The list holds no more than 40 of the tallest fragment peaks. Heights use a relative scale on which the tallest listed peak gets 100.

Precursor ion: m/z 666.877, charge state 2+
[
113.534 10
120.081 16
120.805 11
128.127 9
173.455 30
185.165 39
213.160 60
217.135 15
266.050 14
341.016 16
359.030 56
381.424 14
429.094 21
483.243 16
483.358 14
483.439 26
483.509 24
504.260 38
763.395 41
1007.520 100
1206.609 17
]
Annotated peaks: {"763.395": "y6", "1007.520": "y8 +PF", "504.260": "y8^2", "213.160": "b2 +IV", "185.165": "a2", "120.081": "imm F"}
Candidates, best first: {"IVLPFSFAWPR": "90%"}
Formula: C68H97N15O13
Calculated mass: 1331.7390 Da
Matched intensity: 50%
Bond coverage: 3 of 10
Protein match: Protein jagged-1 (JAG1, P78504)
Neutral mass: 1331.739 Da
Residues whose order the peaks leave open: I1-V2, P4-F5, S6-R11

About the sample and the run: In terms of species, the sample is from Homo sapiens. The sample: material: immortalized podocytes, streptavidin pulldown; treatment: BioID bait Rac1; genotype: wild type. For digestion, trypsin was used. Measurements were performed with Orbitrap Fusion as the instrument.